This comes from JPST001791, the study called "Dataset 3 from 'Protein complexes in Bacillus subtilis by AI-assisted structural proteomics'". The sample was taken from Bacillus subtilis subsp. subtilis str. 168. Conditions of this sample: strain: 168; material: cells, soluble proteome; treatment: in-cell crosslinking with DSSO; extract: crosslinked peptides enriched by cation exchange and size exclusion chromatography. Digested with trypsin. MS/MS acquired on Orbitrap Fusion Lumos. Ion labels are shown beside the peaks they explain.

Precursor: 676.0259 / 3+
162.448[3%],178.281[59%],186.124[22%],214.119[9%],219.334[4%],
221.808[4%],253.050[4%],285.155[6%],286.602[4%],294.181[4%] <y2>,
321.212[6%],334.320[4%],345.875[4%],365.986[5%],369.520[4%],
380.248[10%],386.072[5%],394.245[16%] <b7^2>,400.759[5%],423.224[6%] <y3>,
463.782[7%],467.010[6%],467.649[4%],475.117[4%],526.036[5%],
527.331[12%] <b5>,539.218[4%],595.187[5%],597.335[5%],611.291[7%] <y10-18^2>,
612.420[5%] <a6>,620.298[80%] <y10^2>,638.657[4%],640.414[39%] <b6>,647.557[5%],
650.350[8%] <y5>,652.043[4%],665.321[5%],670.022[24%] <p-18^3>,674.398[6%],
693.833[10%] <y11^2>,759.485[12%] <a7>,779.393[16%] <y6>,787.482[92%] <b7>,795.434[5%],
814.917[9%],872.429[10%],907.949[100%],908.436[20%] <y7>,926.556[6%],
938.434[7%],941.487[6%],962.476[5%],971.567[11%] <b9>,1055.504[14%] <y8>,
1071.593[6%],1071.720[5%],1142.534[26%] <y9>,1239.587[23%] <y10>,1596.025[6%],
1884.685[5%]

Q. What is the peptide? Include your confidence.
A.
1) GRTLVLFPSFEELNEFK 0.99

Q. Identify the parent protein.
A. Probable ATP-dependent helicase YpvA (ypvA, P50831), residues 490 to 506.

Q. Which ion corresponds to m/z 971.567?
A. m/z 971.567 corresponds to b9, i.e. the first 9 residues (GRTLVLFPS), charge 1+.

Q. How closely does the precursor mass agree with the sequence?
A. By calculation the m/z is 676.0263, which means an error of -0.6 ppm.

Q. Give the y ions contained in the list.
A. y2, y3, y5, y6, y7, y8, y9, y10 and y11.